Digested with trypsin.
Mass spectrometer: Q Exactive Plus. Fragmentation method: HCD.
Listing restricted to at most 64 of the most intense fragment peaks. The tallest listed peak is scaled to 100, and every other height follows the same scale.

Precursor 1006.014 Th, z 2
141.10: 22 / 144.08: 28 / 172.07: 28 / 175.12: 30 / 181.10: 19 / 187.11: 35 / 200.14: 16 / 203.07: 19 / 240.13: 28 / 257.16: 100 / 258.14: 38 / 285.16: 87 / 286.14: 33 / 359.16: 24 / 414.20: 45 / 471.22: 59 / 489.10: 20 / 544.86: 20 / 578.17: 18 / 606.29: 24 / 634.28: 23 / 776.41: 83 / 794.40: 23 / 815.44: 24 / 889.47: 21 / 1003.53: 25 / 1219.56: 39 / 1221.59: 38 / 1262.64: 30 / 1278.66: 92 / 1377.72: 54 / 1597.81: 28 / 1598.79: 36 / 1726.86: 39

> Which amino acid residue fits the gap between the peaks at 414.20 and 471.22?
The peaks are 57.02 apart, matching glycine (G) with residue mass 57.02.

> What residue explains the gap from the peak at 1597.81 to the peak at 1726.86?
Gap 129.05: glutamate (E), residue mass 129.04.

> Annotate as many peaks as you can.
175.12 (y1 +R), 776.41 (y6), 1003.53 (y8 +NL), 1278.66 (y11 +GFA), 1377.72 (y12 +V), 1597.81 (y14 +GY), 1726.86 (y15 +E), 172.07 (b1 +[+57.0215]-N), 285.16 (b2 +L), 414.20 (b3 +E), 471.22 (b4 +G), 634.28 (b5 +Y), 144.08 (a1), 257.16 (a2)

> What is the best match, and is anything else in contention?
[+57.0215]-NLEGYVGFANLPNQVYR
Est. probability: 90%
Next best: none

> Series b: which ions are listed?
b1, b2, b3, b4 and b5.

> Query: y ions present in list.
y1, y6, y8, y11, y12, y14 and y15.

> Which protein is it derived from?
Septin-7 (Septin7, O55131), residues 25 to 41.

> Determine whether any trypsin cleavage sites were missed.
None.